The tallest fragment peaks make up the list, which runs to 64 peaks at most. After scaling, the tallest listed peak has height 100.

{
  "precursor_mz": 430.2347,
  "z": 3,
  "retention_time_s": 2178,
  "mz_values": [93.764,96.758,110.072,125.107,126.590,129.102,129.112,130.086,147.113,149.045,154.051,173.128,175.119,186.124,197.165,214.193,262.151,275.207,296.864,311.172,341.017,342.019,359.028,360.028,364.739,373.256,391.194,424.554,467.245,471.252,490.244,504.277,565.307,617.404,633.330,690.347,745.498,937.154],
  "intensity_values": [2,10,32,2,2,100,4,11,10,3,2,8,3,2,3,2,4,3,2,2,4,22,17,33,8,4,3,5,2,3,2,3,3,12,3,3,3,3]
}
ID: KIDNKGEIESR
Match confidence: 90%
Mods: none
Backbone bonds with an ion: 7 of 10
Protein: RGS domain-containing protein (TRIADDRAFT_53191, B3RNJ9)
Location: 43-53
Stretches of unproven order: K1-N4
Peak identities: {"424.554": "prec-17^3+", "262.151": "y2", "129.112": "imm(R)", "504.277": "y4", "175.119": "y1", "391.194": "y3", "471.252": "b4", "690.347": "y6", "633.330": "y5", "214.193": "a2"}

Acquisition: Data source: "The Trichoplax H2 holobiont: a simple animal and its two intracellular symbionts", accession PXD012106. The origin of the sample is Trichoplax sp. H2. Sample conditions: material: whole animals. The sample was digested using trypsin. Precursors were fragmented using HCD; instrument: Q Exactive.